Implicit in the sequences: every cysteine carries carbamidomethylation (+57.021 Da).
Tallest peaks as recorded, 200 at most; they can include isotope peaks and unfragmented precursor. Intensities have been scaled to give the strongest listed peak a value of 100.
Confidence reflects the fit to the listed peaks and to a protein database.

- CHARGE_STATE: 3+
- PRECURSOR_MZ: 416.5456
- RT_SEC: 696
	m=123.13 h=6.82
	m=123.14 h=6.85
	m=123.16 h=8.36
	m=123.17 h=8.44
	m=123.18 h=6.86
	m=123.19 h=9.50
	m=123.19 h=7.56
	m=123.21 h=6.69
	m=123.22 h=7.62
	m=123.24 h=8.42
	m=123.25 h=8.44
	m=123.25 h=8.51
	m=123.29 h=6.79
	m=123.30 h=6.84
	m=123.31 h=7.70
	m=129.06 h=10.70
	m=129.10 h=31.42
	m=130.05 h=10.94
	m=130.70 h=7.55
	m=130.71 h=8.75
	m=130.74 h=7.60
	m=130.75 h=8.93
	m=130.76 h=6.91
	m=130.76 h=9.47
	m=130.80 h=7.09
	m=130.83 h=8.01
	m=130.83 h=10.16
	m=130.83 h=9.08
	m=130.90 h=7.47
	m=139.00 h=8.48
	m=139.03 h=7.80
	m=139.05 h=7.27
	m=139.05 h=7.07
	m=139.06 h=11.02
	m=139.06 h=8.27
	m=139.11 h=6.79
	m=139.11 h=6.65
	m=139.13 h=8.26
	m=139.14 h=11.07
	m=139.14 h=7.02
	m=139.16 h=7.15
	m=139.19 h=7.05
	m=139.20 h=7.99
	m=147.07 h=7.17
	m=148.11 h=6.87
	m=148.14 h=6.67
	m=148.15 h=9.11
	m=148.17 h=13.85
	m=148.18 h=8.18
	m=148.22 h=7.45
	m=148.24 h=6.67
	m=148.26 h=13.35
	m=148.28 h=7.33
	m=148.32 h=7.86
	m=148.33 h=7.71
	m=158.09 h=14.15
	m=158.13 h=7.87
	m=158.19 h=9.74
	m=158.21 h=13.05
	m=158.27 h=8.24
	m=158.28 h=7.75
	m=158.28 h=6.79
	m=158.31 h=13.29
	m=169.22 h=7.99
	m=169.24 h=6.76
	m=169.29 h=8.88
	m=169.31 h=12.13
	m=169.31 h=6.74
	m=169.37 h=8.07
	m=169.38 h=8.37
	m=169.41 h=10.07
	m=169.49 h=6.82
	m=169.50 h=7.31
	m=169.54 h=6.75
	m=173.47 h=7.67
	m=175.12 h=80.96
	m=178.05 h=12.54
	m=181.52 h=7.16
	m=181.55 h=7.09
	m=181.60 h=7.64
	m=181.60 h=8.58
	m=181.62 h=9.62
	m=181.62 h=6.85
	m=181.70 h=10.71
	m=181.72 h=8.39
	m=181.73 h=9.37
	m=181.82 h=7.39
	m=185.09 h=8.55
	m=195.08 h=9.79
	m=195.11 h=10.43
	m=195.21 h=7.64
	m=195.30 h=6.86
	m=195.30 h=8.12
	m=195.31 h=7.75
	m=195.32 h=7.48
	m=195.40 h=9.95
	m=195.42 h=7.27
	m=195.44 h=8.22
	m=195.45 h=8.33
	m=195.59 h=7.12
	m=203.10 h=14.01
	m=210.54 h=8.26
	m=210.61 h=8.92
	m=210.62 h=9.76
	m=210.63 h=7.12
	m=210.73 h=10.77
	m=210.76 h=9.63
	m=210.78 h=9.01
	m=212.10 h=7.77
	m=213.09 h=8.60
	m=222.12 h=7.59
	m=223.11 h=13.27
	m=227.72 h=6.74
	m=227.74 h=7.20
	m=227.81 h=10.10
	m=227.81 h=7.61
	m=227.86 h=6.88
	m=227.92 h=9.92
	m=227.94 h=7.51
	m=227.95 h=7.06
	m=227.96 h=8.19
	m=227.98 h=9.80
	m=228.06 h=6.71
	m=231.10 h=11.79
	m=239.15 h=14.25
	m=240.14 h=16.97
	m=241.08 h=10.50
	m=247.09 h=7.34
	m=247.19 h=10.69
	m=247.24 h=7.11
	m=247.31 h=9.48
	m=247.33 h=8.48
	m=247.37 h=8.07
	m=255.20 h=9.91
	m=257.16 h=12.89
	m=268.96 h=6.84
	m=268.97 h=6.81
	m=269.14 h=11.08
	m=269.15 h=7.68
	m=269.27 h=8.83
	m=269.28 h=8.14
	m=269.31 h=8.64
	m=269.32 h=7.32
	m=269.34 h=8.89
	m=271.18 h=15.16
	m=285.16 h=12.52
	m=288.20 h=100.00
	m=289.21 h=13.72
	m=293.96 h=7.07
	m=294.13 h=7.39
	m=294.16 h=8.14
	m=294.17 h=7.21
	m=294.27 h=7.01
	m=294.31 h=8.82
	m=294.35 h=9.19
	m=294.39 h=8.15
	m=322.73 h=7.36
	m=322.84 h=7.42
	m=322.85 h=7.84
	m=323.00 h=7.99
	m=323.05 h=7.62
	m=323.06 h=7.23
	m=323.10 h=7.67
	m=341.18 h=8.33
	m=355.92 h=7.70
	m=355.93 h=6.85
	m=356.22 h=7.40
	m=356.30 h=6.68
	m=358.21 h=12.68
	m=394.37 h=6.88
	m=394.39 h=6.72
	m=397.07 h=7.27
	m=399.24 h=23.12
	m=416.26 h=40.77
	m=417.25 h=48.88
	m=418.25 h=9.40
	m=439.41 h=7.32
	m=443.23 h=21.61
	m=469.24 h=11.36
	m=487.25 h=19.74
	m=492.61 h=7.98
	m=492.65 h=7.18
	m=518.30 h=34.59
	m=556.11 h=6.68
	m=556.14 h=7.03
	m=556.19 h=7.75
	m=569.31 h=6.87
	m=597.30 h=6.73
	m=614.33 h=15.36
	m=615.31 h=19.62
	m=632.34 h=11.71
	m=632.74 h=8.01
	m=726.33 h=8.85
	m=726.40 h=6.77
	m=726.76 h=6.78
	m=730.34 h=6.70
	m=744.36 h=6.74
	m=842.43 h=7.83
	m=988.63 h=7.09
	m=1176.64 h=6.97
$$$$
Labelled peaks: y2 (288.20), y1 (175.12), y4 (518.30), y3-H2O (399.24), b4 (487.25), y5-NH3 (615.31), b2-NH3 (240.14), y5-H2O (614.33), y2-NH3 (271.18), b2-H2O (239.15), y1-NH3 (158.09), y2 isotope (289.21), b2 (257.16), b3 (358.21), y5 (632.34), b4-H2O (469.24), b3-NH3 (341.18), y6-NH3 (744.36), b6 (730.34)
Candidate sequences: {"KQTEENTEIR": "confident, 99%"}
Calculated mass: 1246.6153 Da
Neutral mass: 1246.615 Da
Stretches of unproven order: K1-Q2, T7-E8

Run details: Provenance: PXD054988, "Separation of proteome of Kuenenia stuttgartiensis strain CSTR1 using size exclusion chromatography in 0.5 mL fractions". Sample source (organism): Candidatus Kuenenia stuttgartensis. Proteins were subjected to digestion with trypsin. Instrument: Orbitrap Fusion (fragmentation by HCD).